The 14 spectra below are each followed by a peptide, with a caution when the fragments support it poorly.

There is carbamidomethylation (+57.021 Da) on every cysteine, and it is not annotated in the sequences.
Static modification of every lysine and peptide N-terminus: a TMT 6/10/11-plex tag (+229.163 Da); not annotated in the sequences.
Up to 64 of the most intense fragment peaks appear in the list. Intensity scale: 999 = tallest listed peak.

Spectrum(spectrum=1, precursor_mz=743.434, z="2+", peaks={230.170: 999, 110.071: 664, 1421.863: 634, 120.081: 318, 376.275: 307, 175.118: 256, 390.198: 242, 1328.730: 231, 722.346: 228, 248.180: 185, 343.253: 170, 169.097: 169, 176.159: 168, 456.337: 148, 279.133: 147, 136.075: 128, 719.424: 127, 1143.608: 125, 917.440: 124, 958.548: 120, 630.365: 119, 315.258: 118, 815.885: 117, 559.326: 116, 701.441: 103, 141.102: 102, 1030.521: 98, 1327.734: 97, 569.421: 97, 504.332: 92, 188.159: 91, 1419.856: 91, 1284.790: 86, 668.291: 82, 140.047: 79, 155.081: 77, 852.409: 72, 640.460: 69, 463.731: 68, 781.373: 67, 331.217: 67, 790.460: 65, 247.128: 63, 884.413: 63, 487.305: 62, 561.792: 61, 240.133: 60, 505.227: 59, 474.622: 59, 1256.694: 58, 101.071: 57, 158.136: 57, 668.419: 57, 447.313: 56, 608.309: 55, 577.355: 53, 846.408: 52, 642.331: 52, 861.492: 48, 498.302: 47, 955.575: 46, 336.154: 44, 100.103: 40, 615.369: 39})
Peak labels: 175.12: y1 +R, 846.41: y7, 917.44: y8 +A, 1030.52: y9 +L, 1143.61: y10 +L, 343.25: b1 +L, 456.34: b2 +L, 569.42: b3 +L, 640.46: b4 +A, 955.58: b7 +SNN, 315.26: a1, 230.17: tag ion
Proposed peptide: LLLASNNINER
Probability: 90%

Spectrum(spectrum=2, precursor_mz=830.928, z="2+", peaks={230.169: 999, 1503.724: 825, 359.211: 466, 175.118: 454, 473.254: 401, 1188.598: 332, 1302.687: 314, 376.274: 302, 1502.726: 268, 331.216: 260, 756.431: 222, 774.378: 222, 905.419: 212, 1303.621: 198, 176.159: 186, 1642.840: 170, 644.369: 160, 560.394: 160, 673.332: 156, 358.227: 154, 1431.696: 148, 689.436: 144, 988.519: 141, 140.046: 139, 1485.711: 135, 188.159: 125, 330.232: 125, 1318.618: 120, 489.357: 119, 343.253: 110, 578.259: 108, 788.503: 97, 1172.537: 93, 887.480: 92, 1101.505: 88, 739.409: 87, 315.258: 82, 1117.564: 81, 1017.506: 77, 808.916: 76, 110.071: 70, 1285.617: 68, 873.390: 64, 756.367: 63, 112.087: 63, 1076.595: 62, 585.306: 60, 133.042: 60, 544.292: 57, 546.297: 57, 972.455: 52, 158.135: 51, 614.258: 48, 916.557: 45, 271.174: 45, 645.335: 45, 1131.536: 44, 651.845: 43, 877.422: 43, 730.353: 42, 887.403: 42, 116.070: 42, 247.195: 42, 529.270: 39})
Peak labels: 175.12: y1 +R, 546.30: y6, 756.43: y8 +PL, 887.48: y9 +M, 988.52: y10 +T, 1117.56: y11 +E, 1188.60: y12 +A, 1303.62: y13 +D, 358.23: b1 +Q, 473.25: b2 +D, 544.29: b3 +A, 673.33: b4 +E, 774.38: b5 +T, 905.42: b6 +M, 271.17: y2-NH3, 529.27: y6-NH3, 739.41: y8-NH3, 1285.62: y13-H2O, 756.37: b5-H2O, 887.40: b6-H2O, 330.23: a1, 645.34: a4, 877.42: a6, 112.09: R-NH3 immonium, 230.17: tag ion
Proposed peptide: QDAETMPLGGGSLR
Probability: 99%

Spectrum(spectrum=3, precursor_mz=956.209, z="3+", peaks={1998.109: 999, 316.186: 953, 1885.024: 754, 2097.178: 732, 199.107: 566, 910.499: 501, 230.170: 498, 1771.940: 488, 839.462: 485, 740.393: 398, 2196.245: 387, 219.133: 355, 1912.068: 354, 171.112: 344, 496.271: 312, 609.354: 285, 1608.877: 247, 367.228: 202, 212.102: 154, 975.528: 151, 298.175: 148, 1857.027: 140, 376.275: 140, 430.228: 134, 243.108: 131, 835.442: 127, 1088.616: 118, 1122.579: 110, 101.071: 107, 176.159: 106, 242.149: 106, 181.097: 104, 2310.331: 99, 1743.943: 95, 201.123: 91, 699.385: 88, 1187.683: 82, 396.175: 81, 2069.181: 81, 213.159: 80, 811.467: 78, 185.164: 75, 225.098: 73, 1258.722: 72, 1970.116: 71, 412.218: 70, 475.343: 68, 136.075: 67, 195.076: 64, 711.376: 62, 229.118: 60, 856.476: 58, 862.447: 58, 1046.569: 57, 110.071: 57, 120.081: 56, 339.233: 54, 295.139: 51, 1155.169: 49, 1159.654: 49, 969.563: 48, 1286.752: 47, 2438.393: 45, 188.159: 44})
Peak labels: 219.13: y2 +TV, 316.19: y3 +P, 430.23: y4 +N, 367.23: b1 +H, 496.27: b2 +E, 609.35: b3 +I, 740.39: b4 +M, 839.46: b5 +V, 910.50: b6 +A, 1122.58: b8 +PD, 1608.88: b10 +KE, 1771.94: b11 +Y, 1885.02: b12 +L, 1998.11: b13 +L, 2097.18: b14 +V, 2196.25: b15 +V, 1155.17: b16²⁺ +I, 201.12: y2-H2O, 298.18: y3-H2O, 412.22: y4-H2O, 339.23: a1, 811.47: a5, 1743.94: a11, 1857.03: a12, 1970.12: a13, 2069.18: a14, 171.11: VA internal, 181.10: PT-H2O internal, 185.16: LV-CO internal, 199.11: PT internal, 212.10: NP internal, 213.16: LV internal, 242.15: IQ internal, 243.11: QN internal, 699.39: PDKE internal, 862.45: PDKEY internal, 975.53: PDKEYL internal, 101.07: Q immonium, 110.07: H immonium, 136.08: Y immonium, 230.17: tag ion
Proposed peptide: HEIMVAPDKEYLLVVIQNPTV
Probability: 99%

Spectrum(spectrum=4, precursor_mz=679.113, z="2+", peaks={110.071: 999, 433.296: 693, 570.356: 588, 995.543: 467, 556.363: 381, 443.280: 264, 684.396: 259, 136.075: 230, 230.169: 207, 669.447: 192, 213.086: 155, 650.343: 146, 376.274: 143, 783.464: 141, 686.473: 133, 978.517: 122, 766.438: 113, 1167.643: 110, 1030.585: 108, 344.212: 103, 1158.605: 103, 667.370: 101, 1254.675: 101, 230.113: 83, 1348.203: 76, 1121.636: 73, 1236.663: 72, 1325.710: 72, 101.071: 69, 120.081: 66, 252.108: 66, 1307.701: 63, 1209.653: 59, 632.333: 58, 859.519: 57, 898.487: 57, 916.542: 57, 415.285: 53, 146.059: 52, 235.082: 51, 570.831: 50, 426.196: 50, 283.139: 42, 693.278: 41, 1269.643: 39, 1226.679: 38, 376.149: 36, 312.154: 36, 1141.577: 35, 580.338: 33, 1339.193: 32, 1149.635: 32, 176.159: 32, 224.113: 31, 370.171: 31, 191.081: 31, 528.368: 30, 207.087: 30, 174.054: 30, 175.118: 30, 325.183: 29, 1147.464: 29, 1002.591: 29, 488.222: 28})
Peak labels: nothing assigned
Proposed peptide: not identified

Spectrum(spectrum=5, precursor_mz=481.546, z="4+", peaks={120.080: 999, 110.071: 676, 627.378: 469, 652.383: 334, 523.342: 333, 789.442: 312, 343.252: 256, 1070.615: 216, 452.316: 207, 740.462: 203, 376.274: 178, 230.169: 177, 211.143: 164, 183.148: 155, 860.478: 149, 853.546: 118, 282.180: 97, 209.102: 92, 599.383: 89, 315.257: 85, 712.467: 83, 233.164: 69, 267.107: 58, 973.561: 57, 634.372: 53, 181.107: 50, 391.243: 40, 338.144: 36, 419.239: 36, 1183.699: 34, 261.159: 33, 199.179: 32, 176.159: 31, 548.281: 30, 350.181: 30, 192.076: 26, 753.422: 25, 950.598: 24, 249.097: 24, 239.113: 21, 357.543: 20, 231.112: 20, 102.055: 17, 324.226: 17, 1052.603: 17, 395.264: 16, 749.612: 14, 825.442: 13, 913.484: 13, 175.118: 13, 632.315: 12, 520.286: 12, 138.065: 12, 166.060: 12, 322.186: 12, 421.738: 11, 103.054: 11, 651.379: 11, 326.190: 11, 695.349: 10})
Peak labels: 376.27: y1 +K, 523.34: y2 +F, 652.38: y3 +E, 789.44: y4 +H, 860.48: y5 +A, 973.56: y6 +L, 1070.62: y7 +P, 357.54: y7³⁺, 1183.70: y8 +L, 343.25: b1 +I, 627.38: b3 +HF, 740.46: b4 +L, 853.55: b5 +L, 950.60: b6 +P, 634.37: y3-H2O, 421.74: y5-H2O²⁺, 1052.60: y7-H2O, 315.26: a1, 452.32: a2, 599.38: a3, 712.47: a4, 181.11: AH-CO internal, 183.15: LP-CO internal, 209.10: AH internal, 211.14: LP internal, 233.16: FL-CO internal, 239.11: HE-CO internal, 249.10: HE-H2O internal, 261.16: FL internal, 267.11: HE internal, 282.18: PLA internal, 322.19: LAH internal, 324.23: LLP internal, 338.14: AHE internal, 395.26: LPLA internal, 419.24: PLAH internal, 548.28: PLAHE internal, 695.35: PLAHEF internal, 102.06: E immonium, 110.07: H immonium, 120.08: F immonium, 230.17: tag ion
Proposed peptide: IHFLLPLAHEFK
Probability: 99%

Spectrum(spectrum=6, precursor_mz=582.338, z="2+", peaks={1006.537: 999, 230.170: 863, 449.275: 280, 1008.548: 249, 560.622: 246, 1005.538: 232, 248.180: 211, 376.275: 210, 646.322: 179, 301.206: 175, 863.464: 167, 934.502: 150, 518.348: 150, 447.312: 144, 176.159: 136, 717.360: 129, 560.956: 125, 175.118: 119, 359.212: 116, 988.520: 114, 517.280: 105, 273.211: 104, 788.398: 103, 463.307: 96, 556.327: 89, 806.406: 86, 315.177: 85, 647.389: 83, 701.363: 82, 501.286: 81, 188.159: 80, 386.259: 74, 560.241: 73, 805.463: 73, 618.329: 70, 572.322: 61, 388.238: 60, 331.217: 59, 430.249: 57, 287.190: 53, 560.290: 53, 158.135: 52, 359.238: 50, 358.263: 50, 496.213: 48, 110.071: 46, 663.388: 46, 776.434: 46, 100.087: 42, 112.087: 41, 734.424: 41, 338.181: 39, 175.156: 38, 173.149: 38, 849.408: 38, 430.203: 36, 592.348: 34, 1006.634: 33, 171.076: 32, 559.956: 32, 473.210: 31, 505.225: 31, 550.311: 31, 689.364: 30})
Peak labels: 376.28: y1 +K, 447.31: y2 +A, 518.35: y3 +A, 647.39: y4 +E, 776.43: y5 +E, 863.46: y6 +S, 301.21: b1 +A, 388.24: b2 +S, 517.28: b3 +E, 646.32: b4 +E, 717.36: b5 +A, 788.40: b6 +A, 358.26: y1-H2O, 273.21: a1, 618.33: a4, 689.36: a5, 230.17: tag ion
Proposed peptide: ASEEAAK
Probability: 90%

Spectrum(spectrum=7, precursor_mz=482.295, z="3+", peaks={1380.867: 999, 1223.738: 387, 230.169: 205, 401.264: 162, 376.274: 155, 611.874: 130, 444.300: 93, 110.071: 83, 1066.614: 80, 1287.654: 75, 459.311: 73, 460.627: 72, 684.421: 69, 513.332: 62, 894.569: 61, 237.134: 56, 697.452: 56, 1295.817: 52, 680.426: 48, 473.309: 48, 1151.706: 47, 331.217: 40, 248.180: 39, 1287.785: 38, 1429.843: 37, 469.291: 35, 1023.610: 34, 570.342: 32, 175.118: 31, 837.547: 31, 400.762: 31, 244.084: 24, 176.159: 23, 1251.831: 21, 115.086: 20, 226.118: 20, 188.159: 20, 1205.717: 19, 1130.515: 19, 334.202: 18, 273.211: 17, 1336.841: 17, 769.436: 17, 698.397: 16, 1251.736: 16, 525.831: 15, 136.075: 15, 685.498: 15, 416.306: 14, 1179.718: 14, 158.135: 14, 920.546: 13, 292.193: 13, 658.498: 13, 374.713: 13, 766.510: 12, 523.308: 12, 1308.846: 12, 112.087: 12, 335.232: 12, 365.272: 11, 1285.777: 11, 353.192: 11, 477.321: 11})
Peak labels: 376.27: y1 +K, 523.31: y2 +M[+15.9949], 374.71: y5²⁺ +GPA, 331.22: b1 +T, 444.30: b2 +L, 459.31: y2-CH4SO, 684.42: y5-CH4SO, 416.31: a2, 230.17: tag ion
Proposed peptide: TLVPGGPAM[+15.9949]K
Probability: 30%
Lower-ranked matches: other (70%)

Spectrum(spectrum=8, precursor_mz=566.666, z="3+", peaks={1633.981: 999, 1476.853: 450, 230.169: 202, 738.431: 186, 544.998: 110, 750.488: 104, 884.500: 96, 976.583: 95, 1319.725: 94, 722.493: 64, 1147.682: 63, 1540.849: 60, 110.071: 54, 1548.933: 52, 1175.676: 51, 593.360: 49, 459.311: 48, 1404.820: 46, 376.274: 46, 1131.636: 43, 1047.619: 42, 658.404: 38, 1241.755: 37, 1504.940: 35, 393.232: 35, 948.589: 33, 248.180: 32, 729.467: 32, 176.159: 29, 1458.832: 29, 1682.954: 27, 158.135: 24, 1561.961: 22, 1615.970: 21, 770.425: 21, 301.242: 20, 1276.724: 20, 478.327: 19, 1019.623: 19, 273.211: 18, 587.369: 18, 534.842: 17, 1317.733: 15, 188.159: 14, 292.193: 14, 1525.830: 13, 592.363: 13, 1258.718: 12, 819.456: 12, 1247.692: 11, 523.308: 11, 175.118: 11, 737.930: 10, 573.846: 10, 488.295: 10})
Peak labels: 376.27: y1 +K, 523.31: y2 +M[+15.9949], 393.23: b1 +Y, 750.49: b2 +K, 976.58: b4 +PE, 1047.62: b5 +A, 1175.68: b6 +Q, 459.31: y2-CH4SO, 587.37: y3-CH4SO, 658.40: y4-CH4SO, 884.50: y6-CH4SO, 1241.76: y7-CH4SO, 1258.72: b7-CH4SO, 722.49: a2, 948.59: a4, 1019.62: a5, 1147.68: a6, 230.17: tag ion
Proposed peptide: YKPEAQM[+15.9949]K
Probability: 90%

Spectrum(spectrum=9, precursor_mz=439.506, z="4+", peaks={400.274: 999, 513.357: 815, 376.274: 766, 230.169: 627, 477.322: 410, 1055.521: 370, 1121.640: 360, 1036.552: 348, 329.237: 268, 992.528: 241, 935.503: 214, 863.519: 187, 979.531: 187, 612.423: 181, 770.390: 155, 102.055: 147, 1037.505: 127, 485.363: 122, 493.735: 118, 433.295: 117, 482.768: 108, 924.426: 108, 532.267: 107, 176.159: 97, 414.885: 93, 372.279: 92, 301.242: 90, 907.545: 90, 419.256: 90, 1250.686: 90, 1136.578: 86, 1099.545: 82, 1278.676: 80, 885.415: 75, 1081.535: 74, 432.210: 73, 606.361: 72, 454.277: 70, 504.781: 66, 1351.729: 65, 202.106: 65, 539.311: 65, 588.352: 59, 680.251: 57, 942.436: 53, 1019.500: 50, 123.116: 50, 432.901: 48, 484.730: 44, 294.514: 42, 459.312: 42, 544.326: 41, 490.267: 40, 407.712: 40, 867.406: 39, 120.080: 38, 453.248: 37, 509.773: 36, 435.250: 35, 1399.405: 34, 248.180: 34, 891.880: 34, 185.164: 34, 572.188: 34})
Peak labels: nothing assigned
Proposed peptide: not identified

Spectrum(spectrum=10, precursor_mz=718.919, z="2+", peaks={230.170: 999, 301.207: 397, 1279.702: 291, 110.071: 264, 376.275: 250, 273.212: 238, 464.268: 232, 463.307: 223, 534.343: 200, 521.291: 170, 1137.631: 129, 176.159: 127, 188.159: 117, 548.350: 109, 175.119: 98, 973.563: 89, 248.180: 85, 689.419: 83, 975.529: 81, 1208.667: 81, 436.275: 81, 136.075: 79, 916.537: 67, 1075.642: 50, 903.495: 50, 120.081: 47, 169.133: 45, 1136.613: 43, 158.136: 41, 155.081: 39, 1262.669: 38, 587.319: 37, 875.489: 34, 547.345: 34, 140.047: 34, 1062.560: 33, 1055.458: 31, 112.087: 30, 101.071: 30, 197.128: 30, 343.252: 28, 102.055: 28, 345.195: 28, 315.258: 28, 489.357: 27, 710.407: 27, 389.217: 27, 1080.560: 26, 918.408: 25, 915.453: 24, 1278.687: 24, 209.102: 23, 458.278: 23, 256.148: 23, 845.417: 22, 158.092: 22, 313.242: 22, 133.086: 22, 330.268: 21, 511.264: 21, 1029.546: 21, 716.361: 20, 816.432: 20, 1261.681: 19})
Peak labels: 376.28: y1 +K, 463.31: y2 +S, 534.34: y3 +A, 916.54: y6 +PVW, 973.56: y7 +G, 301.21: b1 +A, 464.27: b2 +Y, 521.29: b3 +G, 903.50: b6 +PVW, 273.21: a1, 436.28: a2, 710.41: p-NH3²⁺, 136.08: Y immonium, 230.17: tag ion
Proposed peptide: AYGPVWASK
Probability: 80%
Lower-ranked matches: other (20%)

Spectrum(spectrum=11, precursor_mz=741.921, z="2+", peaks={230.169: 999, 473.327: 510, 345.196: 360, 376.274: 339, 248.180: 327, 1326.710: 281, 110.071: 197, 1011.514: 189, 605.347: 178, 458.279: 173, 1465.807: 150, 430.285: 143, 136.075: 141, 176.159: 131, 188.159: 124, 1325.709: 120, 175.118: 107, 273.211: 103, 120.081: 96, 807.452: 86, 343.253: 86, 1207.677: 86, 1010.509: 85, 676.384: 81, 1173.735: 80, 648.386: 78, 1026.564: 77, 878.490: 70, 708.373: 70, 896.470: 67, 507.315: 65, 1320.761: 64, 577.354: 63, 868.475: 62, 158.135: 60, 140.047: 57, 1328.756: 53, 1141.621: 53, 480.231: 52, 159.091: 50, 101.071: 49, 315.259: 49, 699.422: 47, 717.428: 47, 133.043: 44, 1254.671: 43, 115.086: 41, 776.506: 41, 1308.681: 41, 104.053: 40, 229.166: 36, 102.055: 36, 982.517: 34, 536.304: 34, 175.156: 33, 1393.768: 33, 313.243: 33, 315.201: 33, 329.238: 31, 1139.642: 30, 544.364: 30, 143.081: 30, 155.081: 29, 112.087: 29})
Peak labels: 376.27: y1 +K, 473.33: y2 +P, 807.45: y5 +GYN, 878.49: y6 +A, 345.20: b1 +D, 458.28: b2 +L, 605.35: b3 +F, 676.38: b4 +A, 896.47: b6 +GY, 1010.51: b7 +N, 430.29: a2, 577.35: a3, 648.39: a4, 868.48: a6, 982.52: a7, 120.08: F immonium, 136.08: Y immonium, 230.17: tag ion
Proposed peptide: DLFAGYNPK
Probability: 90%

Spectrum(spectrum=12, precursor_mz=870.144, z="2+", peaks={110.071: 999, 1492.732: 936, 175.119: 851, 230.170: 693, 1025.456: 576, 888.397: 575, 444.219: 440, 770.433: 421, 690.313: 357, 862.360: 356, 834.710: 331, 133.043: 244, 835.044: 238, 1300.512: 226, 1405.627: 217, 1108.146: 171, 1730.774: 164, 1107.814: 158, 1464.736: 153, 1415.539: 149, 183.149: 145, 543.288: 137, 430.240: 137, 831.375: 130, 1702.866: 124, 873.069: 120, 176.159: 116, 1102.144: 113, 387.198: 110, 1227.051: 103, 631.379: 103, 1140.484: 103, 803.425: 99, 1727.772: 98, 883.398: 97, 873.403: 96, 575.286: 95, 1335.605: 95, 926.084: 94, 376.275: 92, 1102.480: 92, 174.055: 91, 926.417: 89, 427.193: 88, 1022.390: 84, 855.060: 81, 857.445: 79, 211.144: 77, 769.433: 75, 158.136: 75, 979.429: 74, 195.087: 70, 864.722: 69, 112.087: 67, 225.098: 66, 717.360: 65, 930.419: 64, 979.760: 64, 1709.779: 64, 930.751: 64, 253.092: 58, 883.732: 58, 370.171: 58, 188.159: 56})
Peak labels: nothing assigned
Proposed peptide: unidentified

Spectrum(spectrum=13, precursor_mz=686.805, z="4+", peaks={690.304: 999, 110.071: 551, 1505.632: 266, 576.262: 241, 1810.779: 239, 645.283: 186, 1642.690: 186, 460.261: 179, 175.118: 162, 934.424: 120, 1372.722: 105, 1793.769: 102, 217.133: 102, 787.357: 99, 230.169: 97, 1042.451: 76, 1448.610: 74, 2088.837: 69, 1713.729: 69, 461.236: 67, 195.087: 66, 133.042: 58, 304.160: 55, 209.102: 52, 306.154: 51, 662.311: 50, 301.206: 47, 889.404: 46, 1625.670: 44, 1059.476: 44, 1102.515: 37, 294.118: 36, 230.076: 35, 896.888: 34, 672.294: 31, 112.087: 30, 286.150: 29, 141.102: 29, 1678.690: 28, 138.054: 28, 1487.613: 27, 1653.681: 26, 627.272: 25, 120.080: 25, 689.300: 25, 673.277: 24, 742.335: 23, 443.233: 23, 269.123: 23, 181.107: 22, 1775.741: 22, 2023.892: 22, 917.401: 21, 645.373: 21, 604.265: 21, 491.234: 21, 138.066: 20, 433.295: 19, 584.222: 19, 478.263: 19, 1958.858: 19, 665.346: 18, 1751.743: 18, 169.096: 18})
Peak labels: 175.12: y1 +R, 304.16: y2 +E, 460.26: y3 +R, 1059.48: y9, 1448.61: y13, 1505.63: y14 +G, 1642.69: y15 +H, 1713.73: y16 +A, 1810.78: y17 +P, 604.27: y17³⁺, 301.21: b1 +A, 461.24: b2 +C, 576.26: b3 +D, 690.30: b4 +N, 787.36: b5 +P, 934.42: b6 +F, 1102.52: b8 +PA, 286.15: y2-H2O, 1042.45: y9-NH3, 1487.61: y14-H2O, 1625.67: y15-NH3, 896.89: y17-H2O²⁺, 672.29: b4-H2O, 673.28: b4-NH3, 917.40: b6-NH3, 662.31: a4, 141.10: PA-CO internal, 169.10: PA internal, 181.11: AH-CO internal, 195.09: HG internal, 209.10: AH internal, 230.08: DN internal, 306.15: PAH internal, 491.23: PAHGGA internal, 110.07: H immonium, 112.09: R-NH3 immonium, 120.08: F immonium, 133.04: C(cam) immonium, 230.17: tag ion
Proposed peptide: ACDNPFPAHGGATCPGSNEDRER
Probability: 99%

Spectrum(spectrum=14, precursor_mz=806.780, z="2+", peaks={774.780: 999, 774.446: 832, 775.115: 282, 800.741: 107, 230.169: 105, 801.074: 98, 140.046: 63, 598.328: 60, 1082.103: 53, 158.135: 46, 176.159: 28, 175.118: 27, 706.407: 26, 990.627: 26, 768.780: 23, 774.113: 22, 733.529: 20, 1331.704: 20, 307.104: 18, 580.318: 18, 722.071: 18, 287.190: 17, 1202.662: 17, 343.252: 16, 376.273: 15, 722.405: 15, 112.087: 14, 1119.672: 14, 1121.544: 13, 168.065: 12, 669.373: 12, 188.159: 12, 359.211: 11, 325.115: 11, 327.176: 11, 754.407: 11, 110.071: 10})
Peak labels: nothing assigned
Proposed peptide: not identified

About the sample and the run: Taxonomy: Nematostella vectensis. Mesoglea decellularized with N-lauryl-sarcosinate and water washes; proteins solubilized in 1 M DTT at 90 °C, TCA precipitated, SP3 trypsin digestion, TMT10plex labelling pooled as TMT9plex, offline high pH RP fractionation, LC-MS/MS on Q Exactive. Digestion of the proteins employed trypsin. Instrument for these spectra: Q Exactive.